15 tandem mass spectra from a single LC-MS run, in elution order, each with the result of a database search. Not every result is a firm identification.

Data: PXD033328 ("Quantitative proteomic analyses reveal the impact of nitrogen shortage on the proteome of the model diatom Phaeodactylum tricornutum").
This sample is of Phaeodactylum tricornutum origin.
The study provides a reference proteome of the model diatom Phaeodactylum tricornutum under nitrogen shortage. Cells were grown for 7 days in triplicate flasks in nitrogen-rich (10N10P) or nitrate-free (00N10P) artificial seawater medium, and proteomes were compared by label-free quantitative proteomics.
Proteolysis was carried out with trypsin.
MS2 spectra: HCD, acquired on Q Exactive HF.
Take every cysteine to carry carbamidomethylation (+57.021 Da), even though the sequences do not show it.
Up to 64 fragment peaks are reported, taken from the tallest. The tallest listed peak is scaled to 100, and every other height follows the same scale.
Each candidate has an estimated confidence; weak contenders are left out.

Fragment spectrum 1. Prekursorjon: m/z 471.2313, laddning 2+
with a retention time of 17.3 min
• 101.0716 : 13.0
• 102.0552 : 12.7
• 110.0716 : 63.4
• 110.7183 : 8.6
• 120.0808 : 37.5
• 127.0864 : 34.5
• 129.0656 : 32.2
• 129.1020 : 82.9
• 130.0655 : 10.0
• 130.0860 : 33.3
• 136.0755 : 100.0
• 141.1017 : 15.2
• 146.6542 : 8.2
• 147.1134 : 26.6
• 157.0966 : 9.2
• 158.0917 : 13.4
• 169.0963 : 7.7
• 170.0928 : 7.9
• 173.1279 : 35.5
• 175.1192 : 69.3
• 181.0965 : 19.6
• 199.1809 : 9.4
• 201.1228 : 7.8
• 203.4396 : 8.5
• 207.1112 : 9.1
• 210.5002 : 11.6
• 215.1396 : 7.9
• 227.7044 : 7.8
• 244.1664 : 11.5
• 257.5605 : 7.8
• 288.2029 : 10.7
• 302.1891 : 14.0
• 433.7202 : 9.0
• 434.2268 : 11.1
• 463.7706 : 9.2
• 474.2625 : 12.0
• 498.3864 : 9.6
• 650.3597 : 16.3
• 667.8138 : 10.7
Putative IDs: no reliable match
Measured neutral mass: 940.448 Da

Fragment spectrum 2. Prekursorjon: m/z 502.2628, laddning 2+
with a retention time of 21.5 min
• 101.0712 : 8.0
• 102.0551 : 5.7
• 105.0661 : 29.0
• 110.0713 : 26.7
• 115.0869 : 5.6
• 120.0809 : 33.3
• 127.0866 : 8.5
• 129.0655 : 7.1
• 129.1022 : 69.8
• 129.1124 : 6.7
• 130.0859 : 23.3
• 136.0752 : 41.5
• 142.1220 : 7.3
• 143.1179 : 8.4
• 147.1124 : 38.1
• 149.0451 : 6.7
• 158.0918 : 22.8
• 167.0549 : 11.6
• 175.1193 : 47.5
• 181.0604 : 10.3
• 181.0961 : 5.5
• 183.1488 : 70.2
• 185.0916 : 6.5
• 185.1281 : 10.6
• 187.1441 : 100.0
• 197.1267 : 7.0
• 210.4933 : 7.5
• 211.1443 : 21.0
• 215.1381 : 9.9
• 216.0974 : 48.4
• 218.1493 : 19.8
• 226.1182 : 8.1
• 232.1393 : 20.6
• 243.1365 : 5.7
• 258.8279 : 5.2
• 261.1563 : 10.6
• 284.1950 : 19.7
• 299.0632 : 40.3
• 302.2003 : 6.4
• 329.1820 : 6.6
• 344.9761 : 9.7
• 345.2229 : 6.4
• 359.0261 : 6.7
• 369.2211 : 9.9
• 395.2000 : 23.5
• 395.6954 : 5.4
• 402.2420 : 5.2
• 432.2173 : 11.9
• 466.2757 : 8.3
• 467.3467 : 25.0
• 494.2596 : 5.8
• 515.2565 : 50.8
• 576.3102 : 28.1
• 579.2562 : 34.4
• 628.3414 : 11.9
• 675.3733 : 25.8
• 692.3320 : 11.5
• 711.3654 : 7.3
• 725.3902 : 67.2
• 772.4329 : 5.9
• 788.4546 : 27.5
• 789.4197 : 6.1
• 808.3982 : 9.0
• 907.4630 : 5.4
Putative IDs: {"TIPIM(ox)AEGR": 0.70}
Measured neutral mass: 1002.511 Da
Annotation: imm(E) = 102.0551 | imm(R) = 129.1124 | y1-NH3 = 158.0918 | y1 = 175.1193 | a2 = 187.1441 | b2-H2O = 197.1267 | b2 = 215.1381 | y2 = 232.1393 | a3 = 284.1950 | y7(2+) = 395.2000 | y4 = 432.2173 | y5-CH4SO = 515.2565 | y5 = 579.2562 | y6-CH4SO = 628.3414 | y6 = 692.3320 | y7-CH4SO = 725.3902

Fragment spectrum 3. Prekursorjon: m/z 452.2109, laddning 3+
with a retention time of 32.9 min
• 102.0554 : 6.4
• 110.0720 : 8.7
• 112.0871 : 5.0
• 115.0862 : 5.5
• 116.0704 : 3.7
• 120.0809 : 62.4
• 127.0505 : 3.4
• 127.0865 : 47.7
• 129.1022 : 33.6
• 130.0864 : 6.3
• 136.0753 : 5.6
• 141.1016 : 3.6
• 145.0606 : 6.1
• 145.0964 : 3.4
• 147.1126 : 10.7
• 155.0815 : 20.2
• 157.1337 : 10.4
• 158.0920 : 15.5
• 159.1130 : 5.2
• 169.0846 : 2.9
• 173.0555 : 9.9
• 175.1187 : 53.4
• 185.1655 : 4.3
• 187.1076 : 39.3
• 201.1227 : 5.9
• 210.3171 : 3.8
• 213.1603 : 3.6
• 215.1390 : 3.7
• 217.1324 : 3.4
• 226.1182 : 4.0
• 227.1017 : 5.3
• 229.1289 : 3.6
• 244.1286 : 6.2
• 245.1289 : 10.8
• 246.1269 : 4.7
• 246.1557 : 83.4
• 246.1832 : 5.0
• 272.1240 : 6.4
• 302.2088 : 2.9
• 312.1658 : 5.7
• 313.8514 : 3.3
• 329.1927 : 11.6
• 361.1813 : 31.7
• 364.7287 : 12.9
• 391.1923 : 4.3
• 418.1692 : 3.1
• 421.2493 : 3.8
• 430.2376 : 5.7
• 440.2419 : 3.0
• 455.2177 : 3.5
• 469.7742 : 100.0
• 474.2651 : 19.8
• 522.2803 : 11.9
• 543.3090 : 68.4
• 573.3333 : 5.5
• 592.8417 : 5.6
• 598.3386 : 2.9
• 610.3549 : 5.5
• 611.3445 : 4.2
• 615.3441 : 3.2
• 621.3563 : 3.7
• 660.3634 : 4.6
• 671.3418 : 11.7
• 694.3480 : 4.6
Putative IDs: no peptide assigned
Measured neutral mass: 1353.611 Da

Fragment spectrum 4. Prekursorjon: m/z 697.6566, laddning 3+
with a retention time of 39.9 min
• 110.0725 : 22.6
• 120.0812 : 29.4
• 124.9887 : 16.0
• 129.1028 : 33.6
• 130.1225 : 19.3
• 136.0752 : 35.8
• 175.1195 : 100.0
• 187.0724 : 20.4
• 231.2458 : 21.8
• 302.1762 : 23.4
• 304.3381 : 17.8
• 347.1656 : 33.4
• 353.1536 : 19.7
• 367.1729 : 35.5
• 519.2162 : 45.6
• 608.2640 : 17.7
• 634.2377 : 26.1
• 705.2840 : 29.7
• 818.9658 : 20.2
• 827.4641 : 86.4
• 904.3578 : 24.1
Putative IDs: {"IDM(ox)GGRPIPSFGAAADGDGDR": 0.90}
Mods: oxidation on M3
Measured neutral mass: 2089.948 Da
Annotation: imm(F) = 120.0812 | y1 = 175.1195 | internal AD = 187.0724 | y3 = 347.1656 | y5 = 519.2162 | y6 = 634.2377 | y7 = 705.2840 | y10 = 904.3578

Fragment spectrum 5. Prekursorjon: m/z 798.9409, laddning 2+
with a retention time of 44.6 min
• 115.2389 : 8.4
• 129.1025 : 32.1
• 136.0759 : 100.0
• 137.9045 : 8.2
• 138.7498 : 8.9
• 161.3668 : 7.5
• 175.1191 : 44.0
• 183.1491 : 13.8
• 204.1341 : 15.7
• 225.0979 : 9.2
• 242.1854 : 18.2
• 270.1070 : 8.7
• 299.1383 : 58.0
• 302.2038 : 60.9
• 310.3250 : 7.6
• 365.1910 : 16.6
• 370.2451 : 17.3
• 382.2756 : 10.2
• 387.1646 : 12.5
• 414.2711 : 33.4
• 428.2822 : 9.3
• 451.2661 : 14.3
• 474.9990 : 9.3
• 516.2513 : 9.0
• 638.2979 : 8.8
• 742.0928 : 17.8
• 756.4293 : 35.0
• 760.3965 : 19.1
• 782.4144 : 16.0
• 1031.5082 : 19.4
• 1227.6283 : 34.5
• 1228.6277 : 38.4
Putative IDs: {"LKQPAGELPPDLYR": 0.90}
Mods: none
Measured neutral mass: 1595.867 Da
Annotation: imm(Y) = 136.0759 | y1 = 175.1191 | b2 = 242.1854 | b3 = 370.2451 | y3 = 451.2661 | y6 = 760.3965 | y11 = 1227.6283 | y11 13C = 1228.6277

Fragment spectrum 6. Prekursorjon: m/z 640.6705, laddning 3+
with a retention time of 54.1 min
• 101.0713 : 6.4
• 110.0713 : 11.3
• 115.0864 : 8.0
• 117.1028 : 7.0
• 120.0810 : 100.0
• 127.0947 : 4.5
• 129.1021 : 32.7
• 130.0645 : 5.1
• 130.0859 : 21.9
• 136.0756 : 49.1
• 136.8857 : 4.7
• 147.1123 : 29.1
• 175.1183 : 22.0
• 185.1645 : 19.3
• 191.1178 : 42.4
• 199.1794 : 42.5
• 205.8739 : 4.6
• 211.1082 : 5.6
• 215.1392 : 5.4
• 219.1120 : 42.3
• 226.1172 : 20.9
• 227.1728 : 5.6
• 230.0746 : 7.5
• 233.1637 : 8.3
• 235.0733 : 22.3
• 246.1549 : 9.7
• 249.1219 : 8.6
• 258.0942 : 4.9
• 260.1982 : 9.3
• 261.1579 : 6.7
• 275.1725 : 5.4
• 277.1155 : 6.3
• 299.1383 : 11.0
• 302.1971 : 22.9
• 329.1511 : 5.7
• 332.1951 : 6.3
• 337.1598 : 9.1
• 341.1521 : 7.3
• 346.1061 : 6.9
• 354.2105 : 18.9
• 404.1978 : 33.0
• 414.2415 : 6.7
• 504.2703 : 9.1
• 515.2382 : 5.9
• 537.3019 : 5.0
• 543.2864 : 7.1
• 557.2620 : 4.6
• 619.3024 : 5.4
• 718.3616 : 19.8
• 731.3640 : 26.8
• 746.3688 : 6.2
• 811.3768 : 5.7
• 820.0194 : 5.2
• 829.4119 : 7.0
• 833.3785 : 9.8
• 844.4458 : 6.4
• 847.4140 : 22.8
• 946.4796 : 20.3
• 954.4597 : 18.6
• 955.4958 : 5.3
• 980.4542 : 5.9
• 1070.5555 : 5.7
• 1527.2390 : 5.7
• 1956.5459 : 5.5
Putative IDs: no confident match
Measured neutral mass: 1918.990 Da

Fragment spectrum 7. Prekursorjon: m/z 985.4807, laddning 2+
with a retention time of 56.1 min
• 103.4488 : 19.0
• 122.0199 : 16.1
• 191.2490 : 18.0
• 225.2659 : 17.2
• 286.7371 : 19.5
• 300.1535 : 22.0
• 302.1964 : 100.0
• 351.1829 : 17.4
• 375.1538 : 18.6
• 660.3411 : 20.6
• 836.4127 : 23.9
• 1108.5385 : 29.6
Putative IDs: {"DAIAPLSGHYLGDQEEVR": 0.60}
Measured neutral mass: 1968.947 Da
Annotation: b3 = 300.1535 | y5 = 660.3411 | y9 = 1108.5385

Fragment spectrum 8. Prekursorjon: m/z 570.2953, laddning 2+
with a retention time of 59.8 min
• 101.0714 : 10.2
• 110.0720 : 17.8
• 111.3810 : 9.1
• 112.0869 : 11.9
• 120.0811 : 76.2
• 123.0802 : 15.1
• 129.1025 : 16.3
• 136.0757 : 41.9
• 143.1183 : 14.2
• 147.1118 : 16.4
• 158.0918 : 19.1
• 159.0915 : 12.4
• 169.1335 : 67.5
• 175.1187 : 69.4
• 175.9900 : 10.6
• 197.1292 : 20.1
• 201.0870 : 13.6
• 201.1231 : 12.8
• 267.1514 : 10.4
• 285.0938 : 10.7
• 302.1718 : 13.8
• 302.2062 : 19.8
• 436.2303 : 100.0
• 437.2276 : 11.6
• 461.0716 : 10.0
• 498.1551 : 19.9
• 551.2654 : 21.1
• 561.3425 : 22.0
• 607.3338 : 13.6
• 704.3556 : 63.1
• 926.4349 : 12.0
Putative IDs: no peptide assigned
Measured neutral mass: 1138.576 Da

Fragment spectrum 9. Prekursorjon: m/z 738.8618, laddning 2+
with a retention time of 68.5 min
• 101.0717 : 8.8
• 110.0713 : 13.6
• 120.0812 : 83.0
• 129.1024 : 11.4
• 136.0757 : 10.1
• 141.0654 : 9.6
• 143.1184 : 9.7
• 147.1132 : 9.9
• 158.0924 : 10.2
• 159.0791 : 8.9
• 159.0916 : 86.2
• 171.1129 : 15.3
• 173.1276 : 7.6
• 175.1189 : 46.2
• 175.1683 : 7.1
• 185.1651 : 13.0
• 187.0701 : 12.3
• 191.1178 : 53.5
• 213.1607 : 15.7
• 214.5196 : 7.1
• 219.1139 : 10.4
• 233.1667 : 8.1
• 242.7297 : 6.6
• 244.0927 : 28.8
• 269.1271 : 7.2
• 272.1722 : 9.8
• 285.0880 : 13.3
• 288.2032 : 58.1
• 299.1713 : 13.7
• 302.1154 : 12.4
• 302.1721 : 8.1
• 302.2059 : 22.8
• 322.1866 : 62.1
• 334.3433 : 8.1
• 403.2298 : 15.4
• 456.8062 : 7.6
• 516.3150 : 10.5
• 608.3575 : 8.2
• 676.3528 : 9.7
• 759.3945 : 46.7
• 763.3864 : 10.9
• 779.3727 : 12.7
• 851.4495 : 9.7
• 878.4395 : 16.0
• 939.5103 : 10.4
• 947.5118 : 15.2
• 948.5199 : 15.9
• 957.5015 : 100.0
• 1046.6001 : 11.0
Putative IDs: {"AFWDPTPTGTDLR": 0.75}
Measured neutral mass: 1475.709 Da
Annotation: imm(F) = 120.0812 | y1-NH3 = 158.0924 | imm(W) = 159.0916 | y1 = 175.1189 | a2 = 191.1178 | b2 = 219.1139 | y2 = 288.2032 | internal WD = 302.1154 | y3 = 403.2298 | y7 = 759.3945 | y9 = 957.5015

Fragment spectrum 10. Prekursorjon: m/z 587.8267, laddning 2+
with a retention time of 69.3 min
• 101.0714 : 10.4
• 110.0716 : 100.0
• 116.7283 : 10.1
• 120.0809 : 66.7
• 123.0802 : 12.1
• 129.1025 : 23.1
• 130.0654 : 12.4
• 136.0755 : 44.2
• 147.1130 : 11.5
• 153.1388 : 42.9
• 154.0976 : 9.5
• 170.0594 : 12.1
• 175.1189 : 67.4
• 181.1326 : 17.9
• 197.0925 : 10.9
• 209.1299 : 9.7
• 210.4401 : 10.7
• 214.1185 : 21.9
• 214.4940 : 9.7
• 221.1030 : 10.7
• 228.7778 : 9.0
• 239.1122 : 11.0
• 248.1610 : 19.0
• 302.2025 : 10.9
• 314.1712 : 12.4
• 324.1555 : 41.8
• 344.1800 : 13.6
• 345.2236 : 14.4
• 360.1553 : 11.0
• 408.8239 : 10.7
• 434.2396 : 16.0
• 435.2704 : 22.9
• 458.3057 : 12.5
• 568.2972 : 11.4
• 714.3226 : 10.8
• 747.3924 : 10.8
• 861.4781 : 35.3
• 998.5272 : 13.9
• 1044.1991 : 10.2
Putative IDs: {"VNTLEAIWTK": 0.85}
Mods: none
Measured neutral mass: 1173.639 Da
Annotation: y1-H2O = 129.1025 | y1 = 147.1130 | b2-NH3 = 197.0925 | b2 = 214.1185 | y2 = 248.1610 | y3 = 434.2396

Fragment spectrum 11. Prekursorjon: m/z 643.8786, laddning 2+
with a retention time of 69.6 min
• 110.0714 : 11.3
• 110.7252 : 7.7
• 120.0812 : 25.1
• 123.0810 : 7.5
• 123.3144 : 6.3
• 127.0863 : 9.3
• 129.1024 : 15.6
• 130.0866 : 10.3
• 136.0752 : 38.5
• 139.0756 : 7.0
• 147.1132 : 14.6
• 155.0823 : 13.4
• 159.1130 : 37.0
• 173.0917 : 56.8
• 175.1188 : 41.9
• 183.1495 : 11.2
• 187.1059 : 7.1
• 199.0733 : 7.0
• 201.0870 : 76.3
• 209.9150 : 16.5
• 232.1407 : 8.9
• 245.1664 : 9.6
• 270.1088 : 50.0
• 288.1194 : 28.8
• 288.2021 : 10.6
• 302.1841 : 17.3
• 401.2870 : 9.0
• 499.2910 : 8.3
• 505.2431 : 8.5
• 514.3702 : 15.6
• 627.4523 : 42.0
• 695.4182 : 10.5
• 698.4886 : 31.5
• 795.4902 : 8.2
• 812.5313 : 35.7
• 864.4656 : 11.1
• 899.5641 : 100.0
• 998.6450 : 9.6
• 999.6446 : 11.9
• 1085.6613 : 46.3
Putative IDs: unknown
Measured neutral mass: 1285.743 Da

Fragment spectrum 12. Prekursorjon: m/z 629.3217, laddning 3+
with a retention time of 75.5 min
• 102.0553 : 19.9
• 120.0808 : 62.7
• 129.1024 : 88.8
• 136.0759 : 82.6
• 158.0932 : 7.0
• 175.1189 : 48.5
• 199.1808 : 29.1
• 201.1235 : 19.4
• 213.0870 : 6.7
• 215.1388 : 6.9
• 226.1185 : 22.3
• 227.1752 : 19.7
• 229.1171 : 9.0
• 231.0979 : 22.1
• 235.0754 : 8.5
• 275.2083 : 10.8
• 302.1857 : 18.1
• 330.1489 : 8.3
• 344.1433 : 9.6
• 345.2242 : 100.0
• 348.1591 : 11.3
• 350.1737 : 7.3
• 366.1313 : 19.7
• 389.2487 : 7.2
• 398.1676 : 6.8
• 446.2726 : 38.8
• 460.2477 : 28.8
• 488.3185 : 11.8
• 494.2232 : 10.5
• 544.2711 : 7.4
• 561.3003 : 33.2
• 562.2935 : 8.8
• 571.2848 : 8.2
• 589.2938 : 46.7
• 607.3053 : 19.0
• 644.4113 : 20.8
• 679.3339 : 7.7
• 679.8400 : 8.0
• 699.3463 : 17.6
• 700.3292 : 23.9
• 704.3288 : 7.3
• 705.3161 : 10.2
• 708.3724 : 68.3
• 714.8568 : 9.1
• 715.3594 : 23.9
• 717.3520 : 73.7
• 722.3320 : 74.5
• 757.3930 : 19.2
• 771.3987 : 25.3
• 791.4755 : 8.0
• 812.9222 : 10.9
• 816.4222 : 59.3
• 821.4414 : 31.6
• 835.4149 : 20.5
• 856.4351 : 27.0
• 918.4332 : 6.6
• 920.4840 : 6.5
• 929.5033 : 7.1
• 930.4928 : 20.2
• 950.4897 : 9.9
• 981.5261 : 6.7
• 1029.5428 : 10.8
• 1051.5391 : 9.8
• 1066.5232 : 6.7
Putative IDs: {"KSYDLDITEIFDGNKK": 0.99}
Mods: none
Measured neutral mass: 1884.943 Da
Annotation: imm(E) = 102.0553 | imm(F) = 120.0808 | y1-H2O = 129.1024 | imm(Y) = 136.0759 | y2 = 275.2083 | internal DLD = 344.1433 | internal SYD = 366.1313 | y3 = 389.2487 | y4 = 446.2726 | b4 = 494.2232 | y5-NH3 = 544.2711 | y5 = 561.3003 | b5-H2O = 589.2938 | b5 = 607.3053 | b6-H2O = 704.3288 | y6 = 708.3724 | b6 = 722.3320 | y7 = 821.4414 | b7 = 835.4149 | y8 = 950.4897 | y9 = 1051.5391

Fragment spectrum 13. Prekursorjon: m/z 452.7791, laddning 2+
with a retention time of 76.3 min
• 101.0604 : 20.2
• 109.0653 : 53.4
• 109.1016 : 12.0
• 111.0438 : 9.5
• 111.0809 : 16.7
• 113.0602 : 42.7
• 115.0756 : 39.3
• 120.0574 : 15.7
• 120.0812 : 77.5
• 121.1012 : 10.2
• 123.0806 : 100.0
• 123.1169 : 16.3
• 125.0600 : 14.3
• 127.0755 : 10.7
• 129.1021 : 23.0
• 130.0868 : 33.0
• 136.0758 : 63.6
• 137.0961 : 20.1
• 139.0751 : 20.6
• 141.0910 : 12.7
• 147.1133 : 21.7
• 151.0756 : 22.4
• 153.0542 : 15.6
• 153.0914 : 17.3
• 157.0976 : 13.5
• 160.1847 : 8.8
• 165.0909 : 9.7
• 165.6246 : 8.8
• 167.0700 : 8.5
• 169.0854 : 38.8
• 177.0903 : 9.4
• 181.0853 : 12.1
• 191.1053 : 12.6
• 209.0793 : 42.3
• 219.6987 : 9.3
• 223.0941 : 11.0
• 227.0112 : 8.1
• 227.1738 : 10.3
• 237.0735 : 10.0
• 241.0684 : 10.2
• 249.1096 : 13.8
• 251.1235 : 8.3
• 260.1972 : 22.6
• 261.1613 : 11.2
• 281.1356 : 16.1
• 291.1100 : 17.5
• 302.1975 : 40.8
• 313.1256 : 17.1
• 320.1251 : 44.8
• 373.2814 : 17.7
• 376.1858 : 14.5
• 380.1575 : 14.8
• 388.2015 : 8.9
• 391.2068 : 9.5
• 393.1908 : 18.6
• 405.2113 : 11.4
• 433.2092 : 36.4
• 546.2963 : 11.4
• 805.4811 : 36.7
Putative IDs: {"VGDFLLLK": 0.75}
Measured neutral mass: 903.544 Da
Annotation: imm(F) = 120.0812 | a2 = 129.1021 | y1-NH3 = 130.0868 | y1 = 147.1133 | b2 = 157.0976 | y2 = 260.1972 | y3 = 373.2814 | y7 = 805.4811

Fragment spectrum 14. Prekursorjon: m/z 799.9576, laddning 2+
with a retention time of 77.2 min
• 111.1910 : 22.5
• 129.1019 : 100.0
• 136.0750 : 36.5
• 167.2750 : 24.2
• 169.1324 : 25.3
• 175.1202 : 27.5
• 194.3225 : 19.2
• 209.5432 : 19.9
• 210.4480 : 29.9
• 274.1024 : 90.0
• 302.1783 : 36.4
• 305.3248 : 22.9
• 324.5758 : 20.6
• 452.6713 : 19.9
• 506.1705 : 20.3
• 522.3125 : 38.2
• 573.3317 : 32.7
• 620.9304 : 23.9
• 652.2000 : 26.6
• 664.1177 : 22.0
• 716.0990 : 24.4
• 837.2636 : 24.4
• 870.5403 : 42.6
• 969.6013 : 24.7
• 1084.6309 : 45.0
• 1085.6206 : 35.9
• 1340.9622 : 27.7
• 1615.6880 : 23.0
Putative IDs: {"SGELKDVLAIPTSIR": 0.90}
Mods: none
Measured neutral mass: 1597.901 Da
Annotation: y1 = 175.1202 | b3 = 274.1024 | y5 = 573.3317 | y8 = 870.5403 | y9 = 969.6013 | y10 = 1084.6309

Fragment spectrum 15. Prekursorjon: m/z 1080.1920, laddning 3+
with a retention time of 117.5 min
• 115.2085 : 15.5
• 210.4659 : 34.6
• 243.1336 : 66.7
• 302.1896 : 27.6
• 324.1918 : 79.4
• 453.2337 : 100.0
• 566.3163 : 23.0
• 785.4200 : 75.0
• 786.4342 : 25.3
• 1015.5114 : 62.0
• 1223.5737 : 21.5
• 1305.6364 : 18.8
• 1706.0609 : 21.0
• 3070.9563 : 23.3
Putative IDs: {"(pyro)-QVIELYTEDGM(ox)DRPFFAVIETPGSGNVVR": 0.60}
Measured neutral mass: 3237.554 Da
Annotation: internal IE = 243.1336 | b3 = 324.1918 | b4 = 453.2337 | b5 = 566.3163 | y8 = 785.4200 | y10 = 1015.5114